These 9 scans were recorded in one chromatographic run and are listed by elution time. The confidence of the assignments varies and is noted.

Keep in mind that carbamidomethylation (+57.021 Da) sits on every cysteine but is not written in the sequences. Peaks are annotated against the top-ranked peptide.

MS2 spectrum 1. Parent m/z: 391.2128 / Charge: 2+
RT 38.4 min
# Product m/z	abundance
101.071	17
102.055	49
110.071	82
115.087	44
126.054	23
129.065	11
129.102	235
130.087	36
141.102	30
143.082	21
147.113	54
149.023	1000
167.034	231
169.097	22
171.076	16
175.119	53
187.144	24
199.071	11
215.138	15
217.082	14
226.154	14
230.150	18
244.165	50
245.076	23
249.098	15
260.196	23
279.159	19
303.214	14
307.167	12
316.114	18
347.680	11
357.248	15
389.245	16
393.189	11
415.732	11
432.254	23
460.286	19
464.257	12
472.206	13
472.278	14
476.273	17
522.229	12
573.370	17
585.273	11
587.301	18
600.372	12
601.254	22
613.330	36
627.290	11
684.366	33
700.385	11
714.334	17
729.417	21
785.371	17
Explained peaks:
147.113 → y1
260.196 → y2
476.273 → y4
613.330 → y5
307.167 → y5++
684.366 → y6
169.097 → b2
393.189 → b4
522.229 → b5
129.102 → y1-H2O
130.087 → y1-NH3
141.102 → a2
102.055 → imm E
110.071 → imm H
Candidate: PAHSELK - 90%
Modified residues: none | Monoisotopic mass: 780.4130 Da | Precursor neutral mass: 780.411 Da

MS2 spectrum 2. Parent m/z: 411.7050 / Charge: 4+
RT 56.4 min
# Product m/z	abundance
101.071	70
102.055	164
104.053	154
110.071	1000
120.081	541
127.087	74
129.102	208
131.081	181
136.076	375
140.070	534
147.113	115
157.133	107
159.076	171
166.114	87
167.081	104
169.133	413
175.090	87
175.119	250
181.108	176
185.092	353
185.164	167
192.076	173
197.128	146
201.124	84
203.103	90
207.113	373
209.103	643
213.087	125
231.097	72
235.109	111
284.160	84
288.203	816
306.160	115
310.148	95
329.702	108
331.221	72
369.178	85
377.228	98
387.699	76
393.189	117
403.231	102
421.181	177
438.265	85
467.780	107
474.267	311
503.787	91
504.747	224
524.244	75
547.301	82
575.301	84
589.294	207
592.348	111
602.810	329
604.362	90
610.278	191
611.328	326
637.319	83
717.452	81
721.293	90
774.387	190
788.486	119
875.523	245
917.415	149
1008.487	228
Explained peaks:
175.119 → y1
288.203 → y2
403.231 → y3
474.267 → y4
611.328 → y5
774.387 → y6
387.699 → y6++
1008.487 → y8
504.747 → y8++
602.810 → y10++
231.097 → b2
213.087 → b2-H2O
421.181 → b4-H2O
102.055 → a1
203.103 → a2
169.133 → int(PV-CO)
181.108 → int(AH-CO)
197.128 → int(PV)
207.113 → int(SF-CO)
209.103 → int(AH)
235.109 → int(SF)
284.160 → int(PVS)
110.071 → imm H
120.081 → imm F
136.076 → imm Y
Candidate: ETAHPVSFYHADLR as its M+1 isotope - 99%
Modified residues: none | Monoisotopic mass: 1641.7900 Da | Precursor neutral mass: 1642.791 Da (M+1 peak)

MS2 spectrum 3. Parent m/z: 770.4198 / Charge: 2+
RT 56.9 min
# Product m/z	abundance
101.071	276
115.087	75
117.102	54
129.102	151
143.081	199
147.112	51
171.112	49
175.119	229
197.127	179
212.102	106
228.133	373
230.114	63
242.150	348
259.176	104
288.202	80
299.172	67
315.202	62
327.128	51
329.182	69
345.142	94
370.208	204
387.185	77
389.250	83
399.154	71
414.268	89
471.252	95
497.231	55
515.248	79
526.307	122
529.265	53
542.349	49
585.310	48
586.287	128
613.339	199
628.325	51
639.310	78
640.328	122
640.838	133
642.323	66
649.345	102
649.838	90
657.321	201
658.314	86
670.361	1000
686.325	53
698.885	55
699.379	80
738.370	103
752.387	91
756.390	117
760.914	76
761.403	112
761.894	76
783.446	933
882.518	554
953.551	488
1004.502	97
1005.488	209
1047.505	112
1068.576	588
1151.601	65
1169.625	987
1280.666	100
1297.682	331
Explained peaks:
175.119 → y1
288.202 → y2
389.250 → y3
526.307 → y4
613.339 → y5
670.361 → y6
783.446 → y7
882.518 → y8
953.551 → y9
1068.576 → y10
1169.625 → y11
585.310 → y11++
1297.682 → y12
649.345 → y12++
698.885 → y13++
143.081 → b2
242.150 → b3
370.208 → b4
471.252 → b5
586.287 → b6
657.321 → b7
756.390 → b8
1280.666 → y12-NH3
640.838 → y12-NH3++
639.310 → b7-H2O
738.370 → b8-H2O
115.087 → a2
760.914 → p-H2O++
761.403 → p-NH3++
171.112 → int(AV)
212.102 → int(QT-H2O)
228.133 → int(VQ)
230.114 → int(QT)
299.172 → int(AVQ)
327.128 → int(QTD-H2O)
329.182 → int(VQT)
345.142 → int(QTD)
387.185 → int(TDAV)
101.071 → imm Q
Candidate: AAVQTDAVIGSHTIR as its M+1 isotope - 99%
Modified residues: none | Monoisotopic mass: 1537.8213 Da | Organism: Rhizobium johnstonii | Precursor neutral mass: 1538.825 Da (M+1 peak)

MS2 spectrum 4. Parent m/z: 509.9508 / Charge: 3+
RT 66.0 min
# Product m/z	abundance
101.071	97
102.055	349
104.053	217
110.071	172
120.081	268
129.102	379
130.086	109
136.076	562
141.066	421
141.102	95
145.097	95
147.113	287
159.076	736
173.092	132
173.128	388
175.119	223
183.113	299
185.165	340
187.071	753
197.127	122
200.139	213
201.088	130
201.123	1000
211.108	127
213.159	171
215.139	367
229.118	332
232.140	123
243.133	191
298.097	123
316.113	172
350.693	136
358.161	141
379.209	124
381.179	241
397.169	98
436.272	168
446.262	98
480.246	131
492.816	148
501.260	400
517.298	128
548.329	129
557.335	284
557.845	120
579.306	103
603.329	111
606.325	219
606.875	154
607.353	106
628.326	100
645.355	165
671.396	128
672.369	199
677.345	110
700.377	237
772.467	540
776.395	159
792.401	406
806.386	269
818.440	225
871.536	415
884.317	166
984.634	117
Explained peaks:
147.113 → y1
446.262 → y4
772.467 → y7
871.536 → y8
436.272 → y8++
984.634 → y9
492.816 → y9++
557.335 → y10++
606.875 → y11++
671.396 → y12++
187.071 → b2
316.113 → b3
129.102 → y1-H2O
130.086 → y1-NH3
548.329 → y10-H2O++
397.169 → b4-H2O
159.076 → a2
358.161 → int(EEV)
102.055 → imm E
Candidate: GEEVEIVGIRPTTK - 99%
Modified residues: none | Monoisotopic mass: 1526.8304 Da | Precursor neutral mass: 1526.831 Da

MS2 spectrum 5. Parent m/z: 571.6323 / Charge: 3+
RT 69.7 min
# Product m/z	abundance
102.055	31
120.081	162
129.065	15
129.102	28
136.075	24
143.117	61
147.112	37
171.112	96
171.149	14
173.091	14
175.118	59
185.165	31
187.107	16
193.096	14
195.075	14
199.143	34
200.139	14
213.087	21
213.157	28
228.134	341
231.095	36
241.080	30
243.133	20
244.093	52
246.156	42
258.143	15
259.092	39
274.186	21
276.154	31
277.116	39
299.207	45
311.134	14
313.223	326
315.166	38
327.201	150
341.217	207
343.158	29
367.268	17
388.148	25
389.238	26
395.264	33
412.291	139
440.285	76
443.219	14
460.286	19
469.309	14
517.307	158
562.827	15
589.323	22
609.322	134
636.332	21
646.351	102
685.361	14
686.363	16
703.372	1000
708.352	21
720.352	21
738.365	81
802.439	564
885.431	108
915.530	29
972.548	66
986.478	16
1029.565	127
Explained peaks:
175.118 → y1
246.156 → y2
986.478 → y9
636.332 → y12++
129.065 → b2
244.093 → b3
343.158 → b4
315.166 → a4
102.055 → imm E
Candidate: AGDVVTALN(-17.03)GETIKDAR - 35%; something else - 65%
Precursor neutral mass: 1711.875 Da

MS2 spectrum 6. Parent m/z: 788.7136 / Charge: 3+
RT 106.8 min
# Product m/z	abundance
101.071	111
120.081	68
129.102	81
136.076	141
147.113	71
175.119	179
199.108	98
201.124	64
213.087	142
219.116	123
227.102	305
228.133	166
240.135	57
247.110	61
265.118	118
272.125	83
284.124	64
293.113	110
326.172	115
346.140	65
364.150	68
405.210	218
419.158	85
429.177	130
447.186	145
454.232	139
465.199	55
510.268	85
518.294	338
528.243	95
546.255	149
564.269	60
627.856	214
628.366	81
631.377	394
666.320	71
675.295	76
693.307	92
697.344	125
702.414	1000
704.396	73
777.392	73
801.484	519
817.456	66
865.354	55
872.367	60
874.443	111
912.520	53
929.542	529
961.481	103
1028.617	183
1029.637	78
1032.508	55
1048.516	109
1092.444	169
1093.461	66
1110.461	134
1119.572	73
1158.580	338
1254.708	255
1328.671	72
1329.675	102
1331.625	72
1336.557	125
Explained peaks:
147.113 → y1
702.414 → y6
874.443 → y8
961.481 → y9
1048.516 → y10
1119.572 → y11
1331.625 → y13
666.320 → y13++
1032.508 → b9
129.102 → y1-H2O
136.076 → imm Y
Candidate: YGLEVNELNPDASSGDEIEAIK as its M+1 isotope - 45%; YGIEVNELNPDASSGDEIEAIK as its M+1 isotope - 45%
Precursor neutral mass: 2363.119 Da (M+1 peak)

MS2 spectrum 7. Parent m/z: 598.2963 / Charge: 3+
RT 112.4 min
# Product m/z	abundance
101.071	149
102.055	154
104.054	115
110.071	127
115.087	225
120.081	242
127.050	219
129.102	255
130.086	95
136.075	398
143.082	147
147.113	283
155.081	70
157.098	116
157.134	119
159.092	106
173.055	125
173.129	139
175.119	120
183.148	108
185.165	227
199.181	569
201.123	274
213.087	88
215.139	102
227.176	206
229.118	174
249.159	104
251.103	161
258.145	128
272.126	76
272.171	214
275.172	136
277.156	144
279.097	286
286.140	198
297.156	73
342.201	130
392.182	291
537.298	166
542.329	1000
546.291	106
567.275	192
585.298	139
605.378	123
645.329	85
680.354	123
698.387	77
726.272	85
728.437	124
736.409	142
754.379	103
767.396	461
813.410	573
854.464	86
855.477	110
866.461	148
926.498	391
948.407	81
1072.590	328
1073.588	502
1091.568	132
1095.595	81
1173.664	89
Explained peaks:
147.113 → y1
275.172 → y2
542.329 → y5
728.437 → y7
1091.568 → y10
546.291 → y10++
754.379 → y14++
173.055 → b2
286.140 → b3
129.102 → y1-H2O
130.086 → y1-NH3
258.145 → a3
101.071 → imm Q
102.055 → imm E
104.054 → imm M
Candidate: GDLGVEMPLESVPGIQK + an aluminium ion in place of three protons (+23.958 Da) (site open) - 40%; something else - 60%
Precursor neutral mass: 1791.867 Da

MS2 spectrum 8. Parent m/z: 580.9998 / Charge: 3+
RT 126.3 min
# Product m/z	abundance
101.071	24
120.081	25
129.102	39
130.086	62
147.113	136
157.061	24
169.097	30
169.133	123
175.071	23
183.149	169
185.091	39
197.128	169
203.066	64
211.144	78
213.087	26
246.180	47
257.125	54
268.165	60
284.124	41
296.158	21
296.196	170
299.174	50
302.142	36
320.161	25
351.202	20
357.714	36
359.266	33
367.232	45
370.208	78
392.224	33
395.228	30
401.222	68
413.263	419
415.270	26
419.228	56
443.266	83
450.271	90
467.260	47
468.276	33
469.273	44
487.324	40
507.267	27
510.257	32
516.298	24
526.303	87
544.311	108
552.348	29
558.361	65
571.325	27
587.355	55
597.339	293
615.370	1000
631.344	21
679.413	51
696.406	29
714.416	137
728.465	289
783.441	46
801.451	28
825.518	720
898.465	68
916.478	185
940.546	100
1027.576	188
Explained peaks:
147.113 → y1
246.180 → y2
359.266 → y3
487.324 → y4
558.361 → y5
728.465 → y7
825.518 → y8
413.263 → y8++
940.546 → y9
1027.576 → y10
197.128 → b2
296.196 → b3
443.266 → b4
544.311 → b5
714.416 → b7
801.451 → b8
916.478 → b9
129.102 → y1-H2O
130.086 → y1-NH3
526.303 → b5-H2O
597.339 → b6-H2O
696.406 → b7-H2O
783.441 → b8-H2O
898.465 → b9-H2O
169.133 → a2
415.270 → a4
175.071 → int(SD-CO)
183.149 → int(PL-CO)
185.091 → int(DP-CO)
203.066 → int(SD)
211.144 → int(PL)
213.087 → int(DP)
257.125 → int(GAQ)
268.165 → int(PLG)
320.161 → int(FTA)
370.208 → int(LGAQ)
419.228 → int(VFTA)
467.260 → int(PLGAQ)
101.071 → imm Q
120.081 → imm F
Candidate: PVVFTAVSDPLGAQLVK - 99%
Modified residues: none | Monoisotopic mass: 1739.9822 Da | Precursor neutral mass: 1739.978 Da

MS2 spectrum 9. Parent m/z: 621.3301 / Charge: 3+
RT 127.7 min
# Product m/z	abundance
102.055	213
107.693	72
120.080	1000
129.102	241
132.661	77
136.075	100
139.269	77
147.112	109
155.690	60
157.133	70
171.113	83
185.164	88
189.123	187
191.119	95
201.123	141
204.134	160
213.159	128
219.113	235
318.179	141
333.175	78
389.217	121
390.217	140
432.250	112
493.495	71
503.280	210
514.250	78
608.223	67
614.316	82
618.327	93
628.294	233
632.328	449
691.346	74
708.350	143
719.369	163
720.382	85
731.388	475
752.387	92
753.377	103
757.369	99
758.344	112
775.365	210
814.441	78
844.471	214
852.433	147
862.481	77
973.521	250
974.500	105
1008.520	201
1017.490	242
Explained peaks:
147.112 → y1
204.134 → y2
333.175 → y3
432.250 → y4
503.280 → y5
632.328 → y6
731.388 → y7
844.471 → y8
973.521 → y9
514.250 → b5
628.294 → b6
775.365 → b7
1017.490 → b9
129.102 → y1-H2O
614.316 → y6-H2O
758.344 → b7-NH3
171.113 → a2
185.164 → int(IV-CO)
213.159 → int(IV)
102.055 → imm E
120.080 → imm F
Candidate: TPSDINFLEIVEAVEGK as its M+1 isotope - 99%
Modified residues: none | Monoisotopic mass: 1859.9517 Da | Precursor neutral mass: 1860.968 Da (M+1 peak)

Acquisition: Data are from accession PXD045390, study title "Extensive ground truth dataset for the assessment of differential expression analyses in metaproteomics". Digestion: trypsin. For these measurements the instrument was Orbitrap Exploris 480 and fragmentation was done by HCD.